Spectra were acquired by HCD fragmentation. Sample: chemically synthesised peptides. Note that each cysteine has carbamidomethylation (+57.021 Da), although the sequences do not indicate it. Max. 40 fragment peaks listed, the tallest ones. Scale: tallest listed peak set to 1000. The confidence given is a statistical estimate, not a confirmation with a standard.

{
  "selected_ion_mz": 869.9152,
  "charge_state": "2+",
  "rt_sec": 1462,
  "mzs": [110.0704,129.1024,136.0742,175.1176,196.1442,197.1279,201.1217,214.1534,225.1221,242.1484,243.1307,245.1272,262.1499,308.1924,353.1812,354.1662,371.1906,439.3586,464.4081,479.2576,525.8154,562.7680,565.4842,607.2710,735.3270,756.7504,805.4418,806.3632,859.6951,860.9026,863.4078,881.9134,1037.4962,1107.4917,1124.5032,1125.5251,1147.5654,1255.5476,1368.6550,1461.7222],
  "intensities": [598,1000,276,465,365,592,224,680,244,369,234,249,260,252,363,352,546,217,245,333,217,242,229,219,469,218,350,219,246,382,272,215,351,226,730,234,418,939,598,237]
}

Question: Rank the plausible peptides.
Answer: {"QLELMSSSKSQEESR": "high, 99%"}

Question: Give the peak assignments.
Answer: y1 175.1176; y2 262.1499; y6 735.3270; y7 863.4078; y9 1037.4962; y10 1124.5032; y10²⁺ 562.7680; y11 1255.5476; y12 1368.6550; b2 242.1484; b3 371.1906; y2-NH3 245.1272; y10-NH3 1107.4917; b2-NH3 225.1221; b3-H2O 353.1812; b3-NH3 354.1662; a2 214.1534; prec-H2O²⁺ 860.9026; internal LE 243.1307

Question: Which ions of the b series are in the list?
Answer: b2 and b3.

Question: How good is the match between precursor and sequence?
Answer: The calculated m/z comes out at 869.9174, for an error of -2.6 ppm.

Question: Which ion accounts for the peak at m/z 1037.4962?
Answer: You are looking at y9 at m/z 1037.4962, which corresponds to the last 9 residues (SSKSQEESR), charge 1+.

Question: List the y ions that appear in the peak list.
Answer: y1, y2, y6, y7, y9, y10, y11 and y12.